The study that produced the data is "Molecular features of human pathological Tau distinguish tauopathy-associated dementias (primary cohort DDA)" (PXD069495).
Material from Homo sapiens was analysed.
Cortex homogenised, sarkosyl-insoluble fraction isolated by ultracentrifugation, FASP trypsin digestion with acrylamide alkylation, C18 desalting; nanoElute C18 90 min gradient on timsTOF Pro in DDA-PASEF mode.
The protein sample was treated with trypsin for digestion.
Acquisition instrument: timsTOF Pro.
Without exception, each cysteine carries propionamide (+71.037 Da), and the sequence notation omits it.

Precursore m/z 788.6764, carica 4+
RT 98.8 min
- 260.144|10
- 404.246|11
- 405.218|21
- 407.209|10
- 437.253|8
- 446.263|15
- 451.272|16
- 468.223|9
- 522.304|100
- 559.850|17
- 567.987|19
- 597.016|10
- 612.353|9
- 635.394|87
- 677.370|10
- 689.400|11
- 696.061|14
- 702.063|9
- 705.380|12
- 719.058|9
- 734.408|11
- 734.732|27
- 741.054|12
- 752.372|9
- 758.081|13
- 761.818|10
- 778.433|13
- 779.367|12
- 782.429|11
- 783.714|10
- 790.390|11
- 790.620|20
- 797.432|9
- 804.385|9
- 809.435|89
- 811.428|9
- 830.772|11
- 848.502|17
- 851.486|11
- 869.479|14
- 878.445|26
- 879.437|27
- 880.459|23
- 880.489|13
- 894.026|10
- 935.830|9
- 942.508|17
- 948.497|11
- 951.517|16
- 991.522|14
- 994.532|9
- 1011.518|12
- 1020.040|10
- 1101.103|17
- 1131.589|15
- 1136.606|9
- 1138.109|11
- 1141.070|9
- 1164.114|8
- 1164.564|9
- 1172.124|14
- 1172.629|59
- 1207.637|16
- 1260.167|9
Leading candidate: SNKPIHTIILNPHVHLVGDDAACIAYIR
Assignment confidence: 90%
Chemical formula: C141H227N41O39S; Theoretical neutral mass: 3150.6761 Da; Explained intensity: 47%; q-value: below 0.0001; Protein: Calcium/calmodulin-dependent protein kinase type II subunit delta (CAMK2D, Q13557); Position in protein: 406-433; Precursor neutral mass: 3150.676 Da; Order taken from the database: S1-H6, I9-H15, L16-D19, Y26-R28
Ions assigned:
451.272	y3
522.304	y4
635.394	y5
809.435	y6
405.218	y6 2+
880.459	y7
951.517	y8
677.370	b6
778.433	b7
260.144	b7 3+
446.263	b8 2+
851.486	b15 2+
567.987	b15 3+
696.061	b19 3+
1101.103	b20 2+
734.408	b20 3+
1136.606	b21 2+
758.081	b21 3+
1172.124	b22 2+
437.253	b8-H2O 2+